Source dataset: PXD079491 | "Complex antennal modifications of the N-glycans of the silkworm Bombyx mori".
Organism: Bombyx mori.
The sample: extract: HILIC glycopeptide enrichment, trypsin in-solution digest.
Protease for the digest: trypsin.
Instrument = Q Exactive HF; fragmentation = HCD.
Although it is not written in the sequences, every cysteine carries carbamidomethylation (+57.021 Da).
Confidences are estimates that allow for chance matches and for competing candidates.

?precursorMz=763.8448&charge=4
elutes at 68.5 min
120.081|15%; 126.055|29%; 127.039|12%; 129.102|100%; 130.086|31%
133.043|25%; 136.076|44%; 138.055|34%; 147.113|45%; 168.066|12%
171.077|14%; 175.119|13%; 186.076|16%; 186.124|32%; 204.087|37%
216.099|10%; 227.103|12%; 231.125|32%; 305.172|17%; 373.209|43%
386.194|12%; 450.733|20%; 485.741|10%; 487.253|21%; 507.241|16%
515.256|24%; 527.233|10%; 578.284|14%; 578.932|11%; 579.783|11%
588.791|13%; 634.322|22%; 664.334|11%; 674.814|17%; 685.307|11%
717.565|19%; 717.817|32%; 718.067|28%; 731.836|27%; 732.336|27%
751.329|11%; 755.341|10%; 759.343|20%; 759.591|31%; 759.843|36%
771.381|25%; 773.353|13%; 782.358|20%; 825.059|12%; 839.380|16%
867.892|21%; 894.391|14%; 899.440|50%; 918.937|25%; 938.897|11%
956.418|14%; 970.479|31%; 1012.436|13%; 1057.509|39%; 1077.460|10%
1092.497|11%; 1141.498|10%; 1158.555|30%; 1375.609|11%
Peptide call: GKHGFHVHEFGDNTNGCTSAGAHFNPEK
Match confidence: confident
PTMs: only the fixed ones
Calculated mass: 3051.3430 Da
Explained intensity: 73%
Backbone bonds with an ion: 19 of 27
Residues whose order the peaks leave open: G1-K2, H3-H6, V7-H8, G11-D12, G21-A22, P26-E27
Ion assignments:
129.10: y1-H2O
899.44: y8
147.11: y1
373.21: y3
1057.51: y10
759.84: precursor-NH3^4+ 13C
186.12: b2
717.82: y26^4+ 13C
970.48: y9
130.09: y1-NH3
759.59: precursor-NH3^4+
1158.56: y11
718.07: y26^4+ 13C2
732.34: b13^2+ 13C
731.84: b13^2+
133.04: C(cam) immonium
771.38: y6
515.26: b9^2+
634.32: y5
867.89: b16^2+
487.25: y4
759.34: precursor-H2O^4+
782.36: b14^2+
450.73: b8^2+
717.57: y26^4+
674.81: b12^2+
305.17: b3-H2O
839.38: b15^2+
120.08: F immonium
956.42: y26^3+
588.79: b10^2+
773.35: b14-H2O^2+
1012.44: y19^2+
227.10: int(PE)
386.19: y6^2+
578.93: b16^3+
1375.61: y13
938.90: y18^2+
664.33: b6
579.78: y11^2+
485.74: y9^2+
1141.50: b22^2+
1077.46: b20^2+
216.10: int(NT)